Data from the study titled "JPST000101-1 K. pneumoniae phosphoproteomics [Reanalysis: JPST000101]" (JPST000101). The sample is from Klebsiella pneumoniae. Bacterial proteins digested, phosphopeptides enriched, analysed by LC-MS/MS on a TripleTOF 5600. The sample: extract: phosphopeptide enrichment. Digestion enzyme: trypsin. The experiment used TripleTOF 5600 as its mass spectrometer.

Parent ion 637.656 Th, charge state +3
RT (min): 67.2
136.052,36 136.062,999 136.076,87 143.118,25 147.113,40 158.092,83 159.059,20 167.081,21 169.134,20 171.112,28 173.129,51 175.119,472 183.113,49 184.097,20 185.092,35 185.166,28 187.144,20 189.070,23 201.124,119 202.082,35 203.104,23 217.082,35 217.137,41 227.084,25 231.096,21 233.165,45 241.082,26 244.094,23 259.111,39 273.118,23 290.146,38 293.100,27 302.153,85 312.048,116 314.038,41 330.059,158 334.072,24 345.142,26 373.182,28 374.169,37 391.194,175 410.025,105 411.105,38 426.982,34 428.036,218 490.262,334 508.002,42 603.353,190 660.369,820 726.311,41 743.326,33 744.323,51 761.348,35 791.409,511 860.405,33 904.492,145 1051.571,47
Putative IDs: {"VTTENSEVFLMGLVTDR": "99%"}
Modifications: none | Chemical formula: C82H135N21O29S | Theoretical neutral mass: 1909.9455 Da | Cleavages seen: 10 of 16 | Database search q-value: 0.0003 | Observed mass: 1909.946 Da
Labelled peaks:
175.119	y1
290.146	y2
391.194	y3
490.262	y4
603.353	y5
660.369	y6
791.409	y7
904.492	y8
1051.571	y9
201.124	b2
860.405	b8
158.092	y1-NH3
273.118	y2-NH3
373.182	y3-H2O
374.169	y3-NH3
183.113	b2-H2O
743.326	b7-H2O
173.129	a2
143.118	internal GL-CO
171.112	internal GL
185.092	internal TT-H2O
189.070	internal MG
202.082	internal NS
203.104	internal TT
217.082	internal SE
231.096	internal TE
244.094	internal EN
302.153	internal LMG
345.142	internal TEN